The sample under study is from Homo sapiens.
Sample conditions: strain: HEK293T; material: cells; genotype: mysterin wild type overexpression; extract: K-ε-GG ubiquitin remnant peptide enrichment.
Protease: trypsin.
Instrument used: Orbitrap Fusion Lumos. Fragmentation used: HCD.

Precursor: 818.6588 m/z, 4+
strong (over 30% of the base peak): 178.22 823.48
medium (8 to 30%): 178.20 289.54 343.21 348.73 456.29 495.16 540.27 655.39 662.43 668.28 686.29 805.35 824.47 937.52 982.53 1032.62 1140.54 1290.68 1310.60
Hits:
1. APK[+114.0429]SVTDYDFAPFLNNSPQQNPAAQIPAR (0.60)
2. something unlisted (0.40)
Explained peaks:
343.21,y3
456.29,y4
655.39,y6
823.48,y8
937.52,y9
1290.68,y12